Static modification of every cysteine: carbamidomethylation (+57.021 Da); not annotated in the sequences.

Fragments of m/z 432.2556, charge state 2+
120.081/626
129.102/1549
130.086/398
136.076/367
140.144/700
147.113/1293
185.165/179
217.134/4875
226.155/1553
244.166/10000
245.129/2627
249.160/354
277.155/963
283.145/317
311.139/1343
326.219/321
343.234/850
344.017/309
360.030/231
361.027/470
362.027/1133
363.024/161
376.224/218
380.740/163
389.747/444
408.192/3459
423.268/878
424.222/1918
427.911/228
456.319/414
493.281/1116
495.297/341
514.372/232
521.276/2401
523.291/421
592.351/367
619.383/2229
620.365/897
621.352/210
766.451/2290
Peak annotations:
147.11,y1 +K
244.17,y2 +P
343.23,y3 +V
456.32,y4 +L
619.38,y5 +Y
766.45,y6 +F
245.13,b2 +PF
408.19,b3 +Y
521.28,b4 +L
129.10,y1-H2O
130.09,y1-NH3
226.16,y2-H2O
217.13,a2
493.28,a4
249.16,internal YL-CO
277.16,internal YL
283.15,internal FY-CO
311.14,internal FY
376.22,internal YLV
424.22,internal FYL
523.29,internal FYLV
120.08,imm F
136.08,imm Y
First choice: PFYLVPK, confident, 99%
Chemical formula: C45H66N8O9
Calculated monoisotopic mass: 862.4953 Da
Precursor mass error: +1.6 ppm
Matched intensity: 85%
Cleavages seen: 6 of 6
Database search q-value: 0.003
Protein match: Cyclic GMP-AMP synthase (CGAS, Q8N884)

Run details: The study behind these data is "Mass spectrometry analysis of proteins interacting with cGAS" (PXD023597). Sample species: Homo sapiens. The study looks for proteins that associate with the DNA sensor cGAS. HEK293A cells expressing SFB-tagged cGAS or an empty vector, infected with HSV-1 or mock-infected, were used for S-protein pull-down followed by mass spectrometry. PCBP2 was then followed up as a negative regulator of cGAS activity. Recorded for this sample: strain: HEK293A; material: cell lysate immunoprecipitate; extract: S-protein agarose pull-down, SDS-PAGE gel slices, trypsin digest. The protein sample was treated with trypsin for digestion. The peptide ions were fragmented by HCD; the mass spectrometer was LTQ Orbitrap Elite.